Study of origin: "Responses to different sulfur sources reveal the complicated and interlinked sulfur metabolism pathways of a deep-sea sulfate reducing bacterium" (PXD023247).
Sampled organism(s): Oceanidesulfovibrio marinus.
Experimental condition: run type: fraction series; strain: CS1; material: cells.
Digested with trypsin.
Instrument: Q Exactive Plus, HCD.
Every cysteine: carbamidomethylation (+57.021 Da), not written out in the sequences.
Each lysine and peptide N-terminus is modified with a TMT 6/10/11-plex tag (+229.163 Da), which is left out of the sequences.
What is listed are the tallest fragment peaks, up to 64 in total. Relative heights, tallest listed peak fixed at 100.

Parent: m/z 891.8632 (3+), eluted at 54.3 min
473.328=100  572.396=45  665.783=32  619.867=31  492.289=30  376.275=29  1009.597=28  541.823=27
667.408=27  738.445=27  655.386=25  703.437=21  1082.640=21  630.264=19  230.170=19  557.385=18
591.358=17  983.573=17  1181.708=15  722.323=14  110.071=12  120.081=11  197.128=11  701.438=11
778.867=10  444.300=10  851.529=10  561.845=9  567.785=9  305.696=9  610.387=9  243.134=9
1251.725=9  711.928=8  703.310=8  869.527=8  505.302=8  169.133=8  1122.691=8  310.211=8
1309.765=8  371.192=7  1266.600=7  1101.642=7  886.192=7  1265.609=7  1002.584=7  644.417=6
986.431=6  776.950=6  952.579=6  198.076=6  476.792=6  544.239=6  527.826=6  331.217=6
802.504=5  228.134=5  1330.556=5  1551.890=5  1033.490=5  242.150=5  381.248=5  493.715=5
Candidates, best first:
* TILSGPAGGVVGALEIGTLAGHPK [very strong]
PTMs: only the fixed ones; Molecular formula: C115[13C]8H207N29[15N]2O34; Calculated monoisotopic mass: 2672.5631 Da; Intensity explained: 53%; Cleavages seen: 20 of 23; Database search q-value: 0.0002; Neutral mass: 2672.568 Da; Stretches of unproven order: P6-A7, G12-A13
Peak assignments:
y2: 473.33
y1: 376.28
y8: 1009.60
y4: 667.41
y5: 738.45
b10: 1082.64
intact tag: 230.17
b3: 557.39
b9: 983.57
b11: 1181.71
Imm-H: 110.07
b5: 701.44
b2: 444.30
y6: 851.53
y9++: 561.85
y3++: 305.70
y3: 610.39
internal LE: 243.13
y10: 1251.73
b7: 869.53
y8++: 505.30
y9: 1122.69
b13: 1309.77
internal GALE: 371.19
parent-NH3+++: 886.19
b4: 644.42
y7: 952.58
y7++: 476.79
b1: 331.22
internal VGA: 228.13
b15: 1551.89
internal GAL: 242.15